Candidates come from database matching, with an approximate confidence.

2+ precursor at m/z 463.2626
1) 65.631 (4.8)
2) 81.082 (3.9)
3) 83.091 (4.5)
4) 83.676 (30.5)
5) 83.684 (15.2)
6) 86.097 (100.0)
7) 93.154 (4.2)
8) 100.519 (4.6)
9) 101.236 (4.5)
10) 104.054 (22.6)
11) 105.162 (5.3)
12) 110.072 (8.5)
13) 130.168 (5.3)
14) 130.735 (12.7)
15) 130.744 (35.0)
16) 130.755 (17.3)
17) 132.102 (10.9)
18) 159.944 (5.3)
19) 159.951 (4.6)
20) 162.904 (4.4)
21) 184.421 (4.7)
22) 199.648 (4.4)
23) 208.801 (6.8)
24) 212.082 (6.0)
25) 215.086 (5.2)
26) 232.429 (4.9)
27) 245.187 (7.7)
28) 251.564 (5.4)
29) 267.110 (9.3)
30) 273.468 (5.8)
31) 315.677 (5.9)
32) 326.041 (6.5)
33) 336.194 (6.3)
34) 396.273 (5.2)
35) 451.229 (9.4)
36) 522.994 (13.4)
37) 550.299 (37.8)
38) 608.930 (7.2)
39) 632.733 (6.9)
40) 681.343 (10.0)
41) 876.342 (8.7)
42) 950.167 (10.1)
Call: HEIAVMLL
P(correct): 99%
Modified residues: none; Calculated monoisotopic mass: 924.5103 Da; Precursor error: +0.4 ppm; Matched intensity: 44%; Cleavages seen: 5 of 7; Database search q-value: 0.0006; Residues whose order the peaks leave open: H1-E2, I3-A4
Peak identities:
m/z 86.097: imm. L/I
m/z 104.054: imm. M
m/z 110.072: imm. H
m/z 132.102: y1
m/z 245.187: y2
m/z 267.110: b2
m/z 451.229: b4
m/z 550.299: b5
m/z 681.343: b6

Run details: Sample from Homo sapiens. Experimental condition: material: lung tumor tissue; clinical group: non-small cell lung carcinoma; extract: MHC class I immunoprecipitation (W6/32), eluted peptides. The experiment did not involve protease digestion of the sample. Mass spectrometer used: orbitrap.